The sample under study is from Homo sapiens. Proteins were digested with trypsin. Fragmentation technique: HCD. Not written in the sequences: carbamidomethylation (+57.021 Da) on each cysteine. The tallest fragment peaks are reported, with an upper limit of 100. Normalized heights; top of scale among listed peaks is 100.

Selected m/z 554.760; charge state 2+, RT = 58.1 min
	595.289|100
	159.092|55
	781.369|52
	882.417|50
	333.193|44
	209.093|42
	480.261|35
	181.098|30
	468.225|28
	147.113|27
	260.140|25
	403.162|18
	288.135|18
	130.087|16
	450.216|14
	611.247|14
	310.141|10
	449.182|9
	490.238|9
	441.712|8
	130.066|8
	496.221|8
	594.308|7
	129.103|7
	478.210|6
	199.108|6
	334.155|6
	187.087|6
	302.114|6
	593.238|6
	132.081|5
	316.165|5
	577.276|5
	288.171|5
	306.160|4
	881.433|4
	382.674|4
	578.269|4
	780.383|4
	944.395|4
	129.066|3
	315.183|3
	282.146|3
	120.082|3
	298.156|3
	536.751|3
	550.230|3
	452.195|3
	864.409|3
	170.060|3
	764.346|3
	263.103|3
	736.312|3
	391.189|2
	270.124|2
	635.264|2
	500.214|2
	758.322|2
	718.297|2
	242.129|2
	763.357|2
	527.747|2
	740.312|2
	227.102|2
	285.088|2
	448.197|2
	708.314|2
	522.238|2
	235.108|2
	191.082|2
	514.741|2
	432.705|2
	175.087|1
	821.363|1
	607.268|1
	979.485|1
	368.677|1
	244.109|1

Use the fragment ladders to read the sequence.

A neutral mass of 1107.505 Da follows from the precursor at m/z 554.760 with charge 2+.

y ladder, read from the C-terminal end, beginning with water plus a proton (19.018):
y1 147.113: +128.095 = K
y2 333.193: +186.080 = W
y3 480.261: +147.068 = F
y4 595.289: +115.028 = a mass that would fit D
y5 781.369: +186.080 = W
y6 882.417: +101.048 = T
Remaining mass between the last y ion and MH+: 226.10 = possibly E + P

Reading, N- to C-terminus: [gap 226.10]TW[gap 115.028]FWK (unresolved stretches are given as masses).

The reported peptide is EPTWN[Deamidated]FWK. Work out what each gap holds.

EP accounts for the 226.10 gap (calc. 226.095).
N[Deamidated] accounts for the 115.028 gap (calc. 115.027).
Whole peptide: calculated 1107.503 Da, measured 1107.505.

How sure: 99%
Fragment matches: F immonium at 120.082, y1-18 at 129.103, y1-17 at 130.087, y1 at 147.113, W immonium at 159.092, a2 at 199.108, b2-18 at 209.093, b2 at 227.102, internal N[Deamidated]F-28 at 235.108, internal TW-28 at 260.140, internal N[Deamidated]F at 263.103, internal TW-18 at 270.124, internal TW at 288.135, internal WN[Deamidated] at 302.114, internal FW-28 at 306.160, b3-18 at 310.141, y2-18 at 315.183, y2-17 at 316.165, y2 at 333.193, internal FW at 334.155, y5-17^2 at 382.674, y5^2 at 391.189, internal TWN[Deamidated] at 403.162, y6-18^2 at 432.705, y6^2 at 441.712, internal WN[Deamidated]F at 449.182, y3 at 480.261, y7^2 at 490.238, b4-18 at 496.221, internal PTWN[Deamidated] at 500.214, internal TWN[Deamidated]F at 550.230, y4-18 at 577.276, y4 at 595.289, b5-18 at 611.247, internal WN[Deamidated]FW at 635.264, b6-18 at 758.322, y5-17 at 764.346, y5 at 781.369, y6-18 at 864.409, y6 at 882.417, b7-18 at 944.395